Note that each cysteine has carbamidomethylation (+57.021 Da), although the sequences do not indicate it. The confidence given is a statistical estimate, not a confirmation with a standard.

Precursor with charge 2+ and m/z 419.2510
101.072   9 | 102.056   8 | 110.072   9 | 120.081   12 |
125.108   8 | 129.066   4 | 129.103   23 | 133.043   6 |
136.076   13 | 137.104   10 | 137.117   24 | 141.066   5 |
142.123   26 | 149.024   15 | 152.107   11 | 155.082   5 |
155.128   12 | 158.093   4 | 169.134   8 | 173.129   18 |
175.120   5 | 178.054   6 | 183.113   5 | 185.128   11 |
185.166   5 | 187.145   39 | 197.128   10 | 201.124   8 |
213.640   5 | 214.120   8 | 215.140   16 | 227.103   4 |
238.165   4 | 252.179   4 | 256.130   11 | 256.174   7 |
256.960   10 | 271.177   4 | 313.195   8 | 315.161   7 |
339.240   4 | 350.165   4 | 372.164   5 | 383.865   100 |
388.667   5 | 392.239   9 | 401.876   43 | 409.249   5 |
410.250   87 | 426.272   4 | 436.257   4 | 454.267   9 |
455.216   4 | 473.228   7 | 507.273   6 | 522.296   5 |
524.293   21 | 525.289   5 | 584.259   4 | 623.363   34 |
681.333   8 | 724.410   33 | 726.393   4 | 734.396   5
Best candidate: LTVNPGTK[+8.0142] (very strong)
Mods: a heavy SILAC label on K8
Share of listed intensity explained: 38%
Bond coverage: 7 of 7
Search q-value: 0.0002
Protein match: Poly [ADP-ribose] polymerase 1 (PARP1, P09874)
Neutral mass: 836.487 Da
Residues whose order the peaks leave open: none
Peak identities: y1-H2O at 137.117, y1 at 155.128, a2 at 187.145, b2-H2O at 197.128, b2 at 215.140, y2-H2O at 238.165, internal-PGT at 256.130, y2 at 256.174, y3 at 313.195, y4-H2O at 392.239, y4 at 410.250, y5 at 524.293, y6 at 623.363, y7 at 724.410

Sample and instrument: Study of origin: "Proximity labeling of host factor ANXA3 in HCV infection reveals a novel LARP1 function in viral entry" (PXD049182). Experimental condition: organism: Homo sapiens; hepatitis C virus; strain: Huh7.5; material: cell lysate streptavidin pull-down; extract: biotinylated proteins, streptavidin enrichment, in-gel trypsin digest. Peptides were generated by digestion with trypsin. Recorded with HCD fragmentation (instrument: Q Exactive).